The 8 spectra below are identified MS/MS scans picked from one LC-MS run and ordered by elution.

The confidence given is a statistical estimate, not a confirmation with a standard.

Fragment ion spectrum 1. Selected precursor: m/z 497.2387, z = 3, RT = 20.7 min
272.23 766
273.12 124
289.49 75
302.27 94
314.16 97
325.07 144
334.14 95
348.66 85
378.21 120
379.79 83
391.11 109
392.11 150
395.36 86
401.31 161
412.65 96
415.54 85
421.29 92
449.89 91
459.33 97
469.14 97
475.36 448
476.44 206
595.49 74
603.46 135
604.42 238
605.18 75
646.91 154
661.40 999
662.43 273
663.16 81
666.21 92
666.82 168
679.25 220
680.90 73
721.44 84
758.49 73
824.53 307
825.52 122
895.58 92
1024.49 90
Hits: {"KEHISAYGEGNER": "confident, 99%"}
Matched peaks: 475.36 y4 | 604.42 y5 +E | 661.40 y6 +G | 824.53 y7 +Y | 895.58 y8 +A | 395.36 b3 +KEH | 595.49 b5 +IS | 334.14 b6^2 +A | 415.54 b7^2 +Y | 401.31 y3-17 | 378.21 b3-17 | 662.43 y6 isotope | 825.52 y7 isotope

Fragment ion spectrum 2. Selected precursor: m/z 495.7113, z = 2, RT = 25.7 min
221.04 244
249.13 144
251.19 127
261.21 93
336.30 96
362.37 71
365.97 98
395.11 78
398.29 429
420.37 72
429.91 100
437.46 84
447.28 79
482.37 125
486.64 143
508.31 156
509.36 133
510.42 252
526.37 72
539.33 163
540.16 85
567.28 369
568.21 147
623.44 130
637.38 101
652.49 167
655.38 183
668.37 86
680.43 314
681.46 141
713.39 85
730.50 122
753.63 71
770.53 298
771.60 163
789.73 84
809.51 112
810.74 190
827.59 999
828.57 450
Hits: {"YGDEQHLE": "confident, 99%"}
Matched peaks: 261.21 y2 +LE | 398.29 y3 +H | 526.37 y4 +Q | 655.38 y5 +E | 770.53 y6 +D | 827.59 y7 +G | 221.04 b2 +YG | 336.30 b3 +D | 730.50 b6 +EQH | 508.31 y4-18 | 637.38 y5-18 | 753.63 y6-17 | 809.51 y7-18 | 447.28 b4-18 | 713.39 b6-17 | 486.64 parent-18^2 | 771.60 y6 isotope | 828.57 y7 isotope

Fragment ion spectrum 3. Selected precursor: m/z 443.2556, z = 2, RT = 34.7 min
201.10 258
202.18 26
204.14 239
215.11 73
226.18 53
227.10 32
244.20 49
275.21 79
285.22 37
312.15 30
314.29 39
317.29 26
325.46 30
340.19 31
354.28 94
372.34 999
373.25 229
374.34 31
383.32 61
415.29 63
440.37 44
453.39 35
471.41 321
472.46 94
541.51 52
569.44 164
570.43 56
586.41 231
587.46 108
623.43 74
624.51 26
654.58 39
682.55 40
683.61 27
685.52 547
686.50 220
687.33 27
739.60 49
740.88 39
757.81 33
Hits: {"SIVDVPAGK": "confident, 99%"}
Matched peaks: 204.14 y2 +GK | 275.21 y3 +A | 372.34 y4 +P | 471.41 y5 +V | 586.41 y6 +D | 685.52 y7 +V | 201.10 b2 +SI | 415.29 b4 +VD | 682.55 b7 +VPA | 739.60 b8 +G | 354.28 y4-18 | 453.39 y5-18 | 569.44 y6-17 | 373.25 y4 isotope | 472.46 y5 isotope | 570.43 y6-17 isotope | 587.46 y6 isotope | 686.50 y7 isotope

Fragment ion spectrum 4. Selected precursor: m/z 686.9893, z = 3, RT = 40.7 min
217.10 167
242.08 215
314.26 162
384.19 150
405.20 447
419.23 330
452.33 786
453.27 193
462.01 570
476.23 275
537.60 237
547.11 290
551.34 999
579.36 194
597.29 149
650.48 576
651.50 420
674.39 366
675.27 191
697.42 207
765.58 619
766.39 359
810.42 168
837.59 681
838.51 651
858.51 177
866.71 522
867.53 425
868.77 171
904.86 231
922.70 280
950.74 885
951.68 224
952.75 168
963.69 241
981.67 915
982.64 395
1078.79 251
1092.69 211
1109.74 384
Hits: {"SM[Oxidation]GRPEYLQDTDVVYNR": "confident, 99%"}
Matched peaks: 452.33 y3 +YNR | 551.34 y4 +V | 650.48 y5 +V | 765.58 y6 +D | 866.71 y7 +T | 981.67 y8 +D | 1109.74 y9 +Q | 674.39 b6 | 837.59 b7 +Y | 419.23 b7^2 | 950.74 b8 +L | 1078.79 b9 +Q | 597.29 b10^2 +D | 1092.69 y9-17 | 453.27 y3 isotope | 675.27 b6 isotope | 766.39 y6 isotope | 951.68 b8 isotope | 982.64 y8 isotope

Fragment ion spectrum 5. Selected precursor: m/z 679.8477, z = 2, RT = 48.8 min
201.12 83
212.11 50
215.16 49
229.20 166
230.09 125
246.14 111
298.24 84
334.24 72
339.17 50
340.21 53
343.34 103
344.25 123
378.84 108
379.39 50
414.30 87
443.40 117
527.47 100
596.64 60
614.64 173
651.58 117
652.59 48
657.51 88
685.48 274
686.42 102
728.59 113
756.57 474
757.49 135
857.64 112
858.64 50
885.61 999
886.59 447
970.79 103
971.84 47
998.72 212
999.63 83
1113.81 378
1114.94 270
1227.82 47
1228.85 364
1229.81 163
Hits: {"RAGELSAAEIDNL": "confident, 99%"}
Matched peaks: 414.30 b4 | 527.47 b5 +L | 685.48 b7 +SA | 756.57 b8 +A | 378.84 b8^2 | 885.61 b9 +E | 443.40 b9^2 | 998.72 b10 +I | 1113.81 b11 +D | 1227.82 b12 +N | 229.20 y2-17 | 344.25 y3-17 | 596.64 b6-18 | 857.64 a9 | 343.34 y3-18 or b7^2 | 614.64 b12^2 or b6 | 657.51 y6-17 or a7 | 728.59 a8 or y7-17 | 686.42 b7 isotope | 757.49 b8 isotope | 886.59 b9 isotope | 999.63 b10 isotope | 1114.94 b11 isotope

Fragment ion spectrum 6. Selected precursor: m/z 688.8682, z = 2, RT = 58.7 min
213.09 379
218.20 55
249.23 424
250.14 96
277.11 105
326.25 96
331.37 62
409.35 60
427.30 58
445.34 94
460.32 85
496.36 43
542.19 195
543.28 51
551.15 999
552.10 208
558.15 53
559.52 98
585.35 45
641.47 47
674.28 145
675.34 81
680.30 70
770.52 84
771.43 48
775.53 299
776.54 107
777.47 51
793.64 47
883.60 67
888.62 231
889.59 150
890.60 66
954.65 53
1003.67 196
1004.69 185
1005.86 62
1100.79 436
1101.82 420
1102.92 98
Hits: {"YLPDLTDVELAK": "confident, 99%"}
Matched peaks: 218.20 y2 +AK | 331.37 y3 +L | 460.32 y4 +E | 559.52 y5 +V | 674.28 y6 +D | 775.53 y7 +T | 888.62 y8 +L | 1003.67 y9 +D | 1100.79 y10 +P | 551.15 y10^2 | 277.11 b2 +YL | 585.35 b5-17 | 249.23 a2 | 675.34 y6 isotope | 776.54 y7 isotope | 889.59 y8 isotope

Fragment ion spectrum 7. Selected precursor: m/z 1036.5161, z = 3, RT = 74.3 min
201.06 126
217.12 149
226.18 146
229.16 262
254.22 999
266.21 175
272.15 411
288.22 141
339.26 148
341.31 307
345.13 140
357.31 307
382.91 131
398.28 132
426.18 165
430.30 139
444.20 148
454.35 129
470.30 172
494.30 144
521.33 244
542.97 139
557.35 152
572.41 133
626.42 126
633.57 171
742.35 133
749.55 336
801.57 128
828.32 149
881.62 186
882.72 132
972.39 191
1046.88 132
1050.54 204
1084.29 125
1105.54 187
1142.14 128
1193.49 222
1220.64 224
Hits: {"ISALSEAGVIYVMTHDSIGLGEDGPTHQPI": "fairly confident, 90%"}
Matched peaks: 229.16 y2 +PI | 357.31 y3 +Q | 494.30 y4 +H | 749.55 y7 +GPT | 1050.54 y10 +GED | 1220.64 y12 +GL | 1084.29 y20^2 | 201.06 b2 +IS | 272.15 b3 +A | 339.26 y3-18 | 254.22 b3-18 | 454.35 b5-18

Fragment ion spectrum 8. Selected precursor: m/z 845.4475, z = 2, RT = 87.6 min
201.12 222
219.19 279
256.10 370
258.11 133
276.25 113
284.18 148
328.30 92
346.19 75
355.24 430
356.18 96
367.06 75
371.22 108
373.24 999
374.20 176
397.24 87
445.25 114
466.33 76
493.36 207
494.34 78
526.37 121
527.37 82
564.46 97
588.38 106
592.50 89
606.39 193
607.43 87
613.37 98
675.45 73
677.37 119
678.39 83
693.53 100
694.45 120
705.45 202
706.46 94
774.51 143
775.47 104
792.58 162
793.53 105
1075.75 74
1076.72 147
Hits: {"VPTFFISPWIEPGTV": "confident, 99%"}
Matched peaks: 219.19 y2 +TV | 276.25 y3 +G | 373.24 y4 +P | 445.25 b4 | 592.50 b5 +F | 705.45 b6 +I | 792.58 b7 +S | 1075.75 b9 +PW | 201.12 y2-18 | 258.11 y3-18 | 355.24 y4-18 | 774.51 b7-18 | 564.46 a5 | 677.37 a6 | 356.18 y4-18 isotope | 374.20 y4 isotope | 706.46 b6 isotope | 793.53 b7 isotope

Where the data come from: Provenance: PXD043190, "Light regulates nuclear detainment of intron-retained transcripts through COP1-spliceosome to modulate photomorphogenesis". The analysed material came from Arabidopsis thaliana. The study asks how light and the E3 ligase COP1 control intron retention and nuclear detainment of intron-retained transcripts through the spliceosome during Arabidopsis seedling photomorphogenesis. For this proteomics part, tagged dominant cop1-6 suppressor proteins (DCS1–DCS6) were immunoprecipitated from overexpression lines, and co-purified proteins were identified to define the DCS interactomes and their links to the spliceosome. Recorded for this sample: genotype: DCS4 overexpression (Flag tag); treatment: immunoprecipitation bait DCS4 (Flag tag). Protein cleavage by trypsin. Spectra from Orbitrap Fusion, fragmentation method HCD. The fragment scans are low resolution (about ±0.5 m/z).